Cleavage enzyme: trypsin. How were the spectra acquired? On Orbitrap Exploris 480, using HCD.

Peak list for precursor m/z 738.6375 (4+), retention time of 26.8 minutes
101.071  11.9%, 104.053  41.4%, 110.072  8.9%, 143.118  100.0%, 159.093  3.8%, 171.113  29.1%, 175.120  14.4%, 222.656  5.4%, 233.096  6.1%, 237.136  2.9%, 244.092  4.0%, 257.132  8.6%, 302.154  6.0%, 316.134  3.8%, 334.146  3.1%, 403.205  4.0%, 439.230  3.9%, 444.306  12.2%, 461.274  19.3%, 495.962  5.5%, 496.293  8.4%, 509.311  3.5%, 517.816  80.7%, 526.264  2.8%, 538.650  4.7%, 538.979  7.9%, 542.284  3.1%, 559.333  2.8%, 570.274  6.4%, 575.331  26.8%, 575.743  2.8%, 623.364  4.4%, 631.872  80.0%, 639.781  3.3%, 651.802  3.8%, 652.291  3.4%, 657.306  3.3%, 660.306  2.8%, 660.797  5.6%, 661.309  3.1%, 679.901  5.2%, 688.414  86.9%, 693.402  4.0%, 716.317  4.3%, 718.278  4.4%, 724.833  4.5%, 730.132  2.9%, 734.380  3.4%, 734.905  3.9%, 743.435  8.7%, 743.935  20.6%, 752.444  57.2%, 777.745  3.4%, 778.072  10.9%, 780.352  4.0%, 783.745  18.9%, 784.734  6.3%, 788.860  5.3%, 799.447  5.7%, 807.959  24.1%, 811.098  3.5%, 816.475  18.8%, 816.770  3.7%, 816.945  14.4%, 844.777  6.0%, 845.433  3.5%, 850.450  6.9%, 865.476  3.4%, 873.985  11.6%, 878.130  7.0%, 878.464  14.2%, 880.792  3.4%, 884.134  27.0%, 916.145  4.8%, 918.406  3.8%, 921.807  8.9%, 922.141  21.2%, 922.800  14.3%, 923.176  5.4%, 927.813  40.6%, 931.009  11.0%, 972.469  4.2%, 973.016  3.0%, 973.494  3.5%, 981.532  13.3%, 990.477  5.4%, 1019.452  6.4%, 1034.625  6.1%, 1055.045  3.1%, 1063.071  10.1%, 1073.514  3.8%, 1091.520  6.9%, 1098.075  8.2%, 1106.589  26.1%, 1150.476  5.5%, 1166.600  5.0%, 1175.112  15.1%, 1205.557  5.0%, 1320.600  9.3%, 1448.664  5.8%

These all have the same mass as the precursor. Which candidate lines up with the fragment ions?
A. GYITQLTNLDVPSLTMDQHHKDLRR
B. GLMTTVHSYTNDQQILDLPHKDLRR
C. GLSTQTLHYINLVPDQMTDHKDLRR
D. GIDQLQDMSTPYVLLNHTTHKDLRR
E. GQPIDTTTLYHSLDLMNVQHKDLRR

B: GLMTTVHSYTNDQQILDLPHKDLRR. Count the b and y ions that match: 4 for A, 34 for B, 6 for C, 7 for D and 5 for E.

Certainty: near certain
Annotated peaks:
101.07	imm(Q)
104.05	imm(M)
110.07	imm(H)
143.12	a2
171.11	b2
175.12	y1
222.66	y3++
233.10	MT internal
237.14	VH internal
244.09	DQ internal
302.15	b3
316.13	MTT-H2O internal
334.15	MTT internal
403.21	b4
439.23	TTVH internal
444.31	y3
461.27	y7++
517.82	y8++
559.33	y4
575.33	y9++
623.36	y10-NH3++
631.87	y10++
651.80	b12-H2O++
652.29	b12-NH3++
660.80	b12++
679.90	y11-NH3++
688.41	y11++
716.32	b13-NH3++
724.83	b13++
734.38	precursor-NH3++++
743.44	y12-H2O++
743.94	y12-NH3++
752.44	y12++
780.35	b14-NH3++
783.75	y19+++
788.86	b14++
807.96	y13-NH3++
816.48	y13++
816.77	y20+++
850.45	y21+++
865.48	y14-NH3++
873.99	y14++
884.13	y22+++
927.81	y23+++
931.01	y15++
972.47	b9-H2O
973.02	y16-NH3++
981.53	y16++
990.48	b9
1034.63	y8
1063.07	y17++
1073.51	b10-H2O
1091.52	b10
1098.08	y18-NH3++
1106.59	y18++
1166.60	y19-NH3++
1175.11	y19++
1205.56	b11
1320.60	b12
1448.66	b13